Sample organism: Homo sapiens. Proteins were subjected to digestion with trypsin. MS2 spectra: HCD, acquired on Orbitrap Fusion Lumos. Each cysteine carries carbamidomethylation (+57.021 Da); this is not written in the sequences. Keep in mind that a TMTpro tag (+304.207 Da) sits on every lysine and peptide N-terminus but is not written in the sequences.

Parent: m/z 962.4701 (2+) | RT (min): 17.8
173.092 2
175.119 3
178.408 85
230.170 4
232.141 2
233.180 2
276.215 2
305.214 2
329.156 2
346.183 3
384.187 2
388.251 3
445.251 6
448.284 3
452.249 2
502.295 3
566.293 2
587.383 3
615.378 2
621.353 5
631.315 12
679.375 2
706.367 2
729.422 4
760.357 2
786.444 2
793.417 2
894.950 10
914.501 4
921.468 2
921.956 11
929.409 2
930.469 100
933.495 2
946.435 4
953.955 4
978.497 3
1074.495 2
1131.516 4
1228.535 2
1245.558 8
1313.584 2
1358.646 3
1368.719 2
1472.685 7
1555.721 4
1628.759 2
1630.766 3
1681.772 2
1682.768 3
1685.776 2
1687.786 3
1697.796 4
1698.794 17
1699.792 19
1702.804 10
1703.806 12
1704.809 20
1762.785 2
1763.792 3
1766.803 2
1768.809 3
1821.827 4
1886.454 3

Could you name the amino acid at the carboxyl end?
R, arginine.

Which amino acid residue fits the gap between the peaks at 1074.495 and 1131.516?
Delta = 57.021; match: glycine (G) (residue mass 57.021).

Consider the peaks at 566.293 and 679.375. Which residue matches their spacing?
For a gap of 113.082, the match is leucine or isoleucine (L/I), with residue mass 113.084.

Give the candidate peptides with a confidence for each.
M(ox)NINGQWEGEVNGR
Confidence: 0.99
Other candidates: none close

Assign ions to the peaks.
175.119	y1
232.141	y2
305.214	cleaved tag
329.156	y3-NH3
346.183	y3
445.251	y4
452.249	b1
502.295	b2-CH4SO
566.293	b2
615.378	b3-CH4SO
631.315	y6
679.375	b3
729.422	b4-CH4SO
760.357	y7
786.444	b5-CH4SO
793.417	b4
914.501	b6-CH4SO
929.409	y8-NH3
930.469	parent-CH4SO^2+
946.435	y8
953.955	parent-NH3^2+
978.497	b6
1074.495	y9
1131.516	y10
1228.535	y11-NH3
1245.558	y11
1358.646	y12
1472.685	y13

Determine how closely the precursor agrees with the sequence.
By calculation the m/z is 962.4688, which means an error of +1.4 ppm.

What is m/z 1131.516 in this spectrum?
The ion observed at m/z 1131.516 is y10. It represents the last 10 residues (GQWEGEVNGR), charge 1+.

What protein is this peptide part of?
Crk-like protein (CRKL, P46109), residues 269 to 282.